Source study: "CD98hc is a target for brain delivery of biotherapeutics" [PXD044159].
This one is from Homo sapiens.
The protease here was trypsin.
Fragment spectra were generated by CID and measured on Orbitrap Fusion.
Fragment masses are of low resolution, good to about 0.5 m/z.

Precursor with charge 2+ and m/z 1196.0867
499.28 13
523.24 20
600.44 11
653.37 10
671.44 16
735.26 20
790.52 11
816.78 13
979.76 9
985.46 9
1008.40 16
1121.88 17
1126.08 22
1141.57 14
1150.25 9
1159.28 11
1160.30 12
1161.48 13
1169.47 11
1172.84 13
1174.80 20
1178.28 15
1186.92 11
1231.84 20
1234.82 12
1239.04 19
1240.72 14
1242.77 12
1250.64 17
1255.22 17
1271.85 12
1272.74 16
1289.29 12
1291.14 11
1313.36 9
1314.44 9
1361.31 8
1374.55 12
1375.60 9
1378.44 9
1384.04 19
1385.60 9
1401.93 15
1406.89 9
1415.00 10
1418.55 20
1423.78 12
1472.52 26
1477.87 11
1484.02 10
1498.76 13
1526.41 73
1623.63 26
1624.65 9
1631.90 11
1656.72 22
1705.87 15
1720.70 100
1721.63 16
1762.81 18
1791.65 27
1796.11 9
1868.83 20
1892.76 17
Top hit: [TMT6plex]-VVATAPGC[Carbamidomethyl]GVIEC[Carbamidomethyl]IPDC[Carbamidomethyl]TSR
Probability: 90%
Mods: a TMT 6/10/11-plex tag on the N-terminus, carbamidomethylation on C8, carbamidomethylation on C13 and carbamidomethylation on C17 | Calculated mass: 2390.1595 Da | Precursor mass error: -0.3 ppm | Share of listed intensity explained: 37% | Bond coverage: 9 of 19 | Neutral mass: 2390.159 Da | Stretches of unproven order: V1-A3, G7-C8, G9-V10, I11-E12, C13-I14, P15-D16, C17-R20
Labelled peaks: 499.28 b3 | 523.24 y4 | 600.44 b4 | 653.37 b5-H2O | 671.44 b5 | 735.26 y6 | 985.46 b8 | 1008.40 y8 | 1141.57 b10 | 1186.92 precursor-H2O++ | 1250.64 y10 | 1623.63 y14 | 1624.65 y14 isotope | 1656.72 b14 | 1720.70 y15 | 1721.63 y15 isotope | 1791.65 y16 | 1868.83 b16 | 1892.76 y17